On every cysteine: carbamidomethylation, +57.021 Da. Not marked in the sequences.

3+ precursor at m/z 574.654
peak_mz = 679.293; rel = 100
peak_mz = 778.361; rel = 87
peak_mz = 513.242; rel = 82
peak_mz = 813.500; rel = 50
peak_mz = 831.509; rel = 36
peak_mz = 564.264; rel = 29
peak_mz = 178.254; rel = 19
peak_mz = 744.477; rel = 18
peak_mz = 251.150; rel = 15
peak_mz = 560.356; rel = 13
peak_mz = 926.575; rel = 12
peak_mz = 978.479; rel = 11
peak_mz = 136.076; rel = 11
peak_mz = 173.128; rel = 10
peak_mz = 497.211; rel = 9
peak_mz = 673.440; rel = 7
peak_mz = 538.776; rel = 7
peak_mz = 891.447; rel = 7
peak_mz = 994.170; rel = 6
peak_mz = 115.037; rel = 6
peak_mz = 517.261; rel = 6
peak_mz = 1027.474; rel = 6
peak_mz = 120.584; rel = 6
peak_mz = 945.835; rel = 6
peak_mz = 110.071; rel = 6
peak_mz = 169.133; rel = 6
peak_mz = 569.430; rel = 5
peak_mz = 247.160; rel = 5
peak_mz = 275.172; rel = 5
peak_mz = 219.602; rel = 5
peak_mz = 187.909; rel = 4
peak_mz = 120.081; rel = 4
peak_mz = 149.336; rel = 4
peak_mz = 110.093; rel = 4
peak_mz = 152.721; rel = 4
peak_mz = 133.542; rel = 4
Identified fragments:
mz,ion
564.264,y4+
679.293,y5+
778.361,y6+
891.447,y7+
978.479,y8+
251.150,b2+
560.356,b5+
673.440,b6+
744.477,b7+
831.509,b8+
813.500,b8-H2O+
926.575,b9-H2O+
110.071,H immonium
136.076,Y immonium
Interpretation: LHPVILASIVDSYER[Label:13C(6)15N(4)] [99%]
Theoretical neutral mass: 1720.9387 Da | Share of listed intensity explained: 65% | Protein: Eukaryotic translation initiation factor 3 subunit F (EIF3F, O00303) | Location: 94-108 | Order not shown by the fragments: L1-H2, P3-I5, S12-R15

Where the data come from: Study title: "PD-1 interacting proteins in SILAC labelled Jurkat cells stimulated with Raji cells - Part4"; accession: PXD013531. organism=Homo sapiens. The study identifies proteins that interact with PD-1 in Jurkat T cells expressing Twin-Strep-tagged PD-1 after contact with SILAC heavy-labelled Raji B cells, expressing or lacking PD-L1, that present the superantigen SEE. Cells were analysed before stimulation and after 2 min of stimulation, in three independent replicates. Conditions of this sample: strain: Jurkat T cells with heavy-labelled Raji B cells; material: PD-1-OST affinity-purified complexes from cell lysate; extract: Strep-Tactin affinity purification. The digestion used trypsin. Instrument for these spectra: Orbitrap Fusion Lumos. Multiply charged fragments may be listed at their singly charged m/z, since the data were charge-deconvoluted.